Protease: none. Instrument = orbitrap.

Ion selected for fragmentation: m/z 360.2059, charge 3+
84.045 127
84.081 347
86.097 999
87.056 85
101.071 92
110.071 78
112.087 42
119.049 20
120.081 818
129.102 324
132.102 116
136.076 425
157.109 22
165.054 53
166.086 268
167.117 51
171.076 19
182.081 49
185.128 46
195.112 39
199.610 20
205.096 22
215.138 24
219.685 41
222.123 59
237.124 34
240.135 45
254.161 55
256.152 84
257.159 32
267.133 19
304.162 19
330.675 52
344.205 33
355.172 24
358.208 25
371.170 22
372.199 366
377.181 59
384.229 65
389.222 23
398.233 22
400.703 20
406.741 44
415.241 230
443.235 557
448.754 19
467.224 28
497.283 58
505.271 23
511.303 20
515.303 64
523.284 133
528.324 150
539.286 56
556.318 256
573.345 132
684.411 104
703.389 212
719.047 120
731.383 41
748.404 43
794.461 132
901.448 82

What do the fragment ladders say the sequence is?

Converting the precursor at m/z 360.2059 (3+) to neutral mass gives 1077.596 Da.

y ladder as read from the C-terminus, with water plus a proton (19.018) as the base:
y1 166.086: +147.068 = F
y2 267.133: +101.047 = T
y4 523.284: +256.151 = a gap that could be K + Q
End of the y ladder to MH+: 555.32 = a gap of unknown composition

b series read N-terminus first; origin at a proton (1.007):
b(n) 372.199: +371.192 = a gap of unknown composition
b(n) 443.235: +71.036 = A
b(n) 556.318: +113.083 = L/I
b(n) 684.411: +128.093 = K
Taking water and the last b ion from MH+ leaves 376.18 = a gap of unknown composition

Joining the ladders at b 684.411 and y 267.133: 128.07 = Q

Partial sequence: <371.192>ALKQTF. Mass does not tell L from I, so L stands for either.

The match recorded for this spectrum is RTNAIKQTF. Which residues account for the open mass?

Gap 371.192 -> RTN (371.192)
Calculated mass 1077.593 Da; observed 1077.596 Da.

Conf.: very high, 99%
Fragment annotation: 84.045 (imm. Q-NH3), 84.081 (imm. K-NH3), 86.097 (imm. L/I), 87.056 (imm. N), 101.071 (imm. Q), 112.087 (imm. R-NH3), 120.081 (imm. F), 166.086 (y1), 185.128 (AI internal), 222.123 (b4²⁺), 257.159 (KQ internal), 267.133 (y2), 344.205 (a3), 355.172 (b3-NH3), 358.208 (KQT internal), 372.199 (b3), 377.181 (y3-H2O), 406.741 (b7²⁺), 415.241 (a4), 443.235 (b4), 448.754 (b8-NH3²⁺), 505.271 (y4-H2O), 523.284 (y4), 528.324 (a5), 539.286 (b5-NH3), 556.318 (b5), 684.411 (b6), 794.461 (b7-H2O)